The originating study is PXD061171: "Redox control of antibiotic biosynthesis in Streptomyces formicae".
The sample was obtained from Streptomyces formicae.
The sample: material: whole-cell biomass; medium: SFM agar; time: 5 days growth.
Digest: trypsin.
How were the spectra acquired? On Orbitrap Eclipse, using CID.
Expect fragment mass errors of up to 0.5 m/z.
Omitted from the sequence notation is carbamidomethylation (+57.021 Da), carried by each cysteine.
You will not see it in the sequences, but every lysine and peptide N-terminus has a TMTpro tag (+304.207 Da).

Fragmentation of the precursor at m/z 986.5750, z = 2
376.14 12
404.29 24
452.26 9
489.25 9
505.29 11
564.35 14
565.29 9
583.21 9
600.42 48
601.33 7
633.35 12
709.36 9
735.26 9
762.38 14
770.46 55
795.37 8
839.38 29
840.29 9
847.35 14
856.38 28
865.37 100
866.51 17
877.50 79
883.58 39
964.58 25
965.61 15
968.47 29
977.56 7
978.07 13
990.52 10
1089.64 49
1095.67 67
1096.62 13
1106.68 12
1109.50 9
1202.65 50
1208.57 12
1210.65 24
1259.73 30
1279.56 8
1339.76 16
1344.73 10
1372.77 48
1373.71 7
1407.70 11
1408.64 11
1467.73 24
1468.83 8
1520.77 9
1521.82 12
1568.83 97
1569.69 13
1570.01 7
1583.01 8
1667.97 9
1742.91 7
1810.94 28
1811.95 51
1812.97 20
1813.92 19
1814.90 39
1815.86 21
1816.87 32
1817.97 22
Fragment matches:
- y5, 600.42
- y7 +GL, 770.46
- y8 +L, 883.58
- y10 +IV, 1095.67
- y11 +D, 1210.65
- y12 +E, 1339.76
- y14 +GA, 1467.73
- y15 +T, 1568.83
- b1 +V, 404.29
- b2 +T, 505.29
- b4 +GA, 633.35
- b5 +E, 762.38
- b6 +D, 877.50
- b7 +I, 990.52
- b8 +V, 1089.64
- b9 +L, 1202.65
- b10 +G, 1259.73
- b11 +L, 1372.77
- b13 +PL, 1583.01
- y9-H2O, 964.58
- p-H2O++, 977.56
- y5 isotope, 601.33
- y10 isotope, 1096.62
- b11 isotope, 1373.71
- y14 isotope, 1468.83
- y15 isotope, 1569.69
Sequence: VTGAEDIVLGLPLTNR 99%
PTMs: only the fixed ones
Formula: C81[13C]7H151N21[15N]2O27
Share of listed intensity explained: 53%
Protein: Siderophore biosynthesis non-ribosomal peptide synthetase modules (KY5_3423, A0A291Q9R1)
Residues: 270-285
Organism: Streptomyces formicae
Neutral mass: 1971.135 Da